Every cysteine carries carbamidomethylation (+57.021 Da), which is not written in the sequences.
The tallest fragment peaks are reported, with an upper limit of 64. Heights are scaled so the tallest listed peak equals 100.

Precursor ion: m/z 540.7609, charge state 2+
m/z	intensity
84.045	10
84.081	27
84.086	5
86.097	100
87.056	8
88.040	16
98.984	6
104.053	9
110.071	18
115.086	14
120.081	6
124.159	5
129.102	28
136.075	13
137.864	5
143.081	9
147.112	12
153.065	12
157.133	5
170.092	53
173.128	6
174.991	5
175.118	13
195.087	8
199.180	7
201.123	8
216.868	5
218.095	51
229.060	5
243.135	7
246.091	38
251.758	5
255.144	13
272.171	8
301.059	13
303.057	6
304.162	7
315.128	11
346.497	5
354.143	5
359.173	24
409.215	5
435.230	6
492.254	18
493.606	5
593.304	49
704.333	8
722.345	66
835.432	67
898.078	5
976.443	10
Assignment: NMLETGYPR [99%]
Modifications: none
Share of listed intensity explained: 61%
Cleavages seen: 7 of 8
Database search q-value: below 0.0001
Organism: Bacillus atrophaeus
Stretches of unproven order: N1-M2
What each peak is: immonium E-H2O at 84.045; immonium L/I at 86.097; a(1) at 87.056; immonium M at 104.053; immonium Y at 136.075; y(1) at 175.118; a(2) at 218.095; b(2)-NH3 at 229.060; internal LE at 243.135; b(2) at 246.091; y(2)-NH3 at 255.144; y(2) at 272.171; b(3) at 359.173; y(7)-H2O^2+ at 409.215; y(3) at 435.230; y(4) at 492.254; y(5) at 593.304; y(6)-H2O at 704.333; y(6) at 722.345; y(7) at 835.432

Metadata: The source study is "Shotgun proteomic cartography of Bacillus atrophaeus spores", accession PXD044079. Organism of origin: Bacillus atrophaeus ATCC 9372. Cleaved with trypsin. Instrument of acquisition: Q Exactive HF.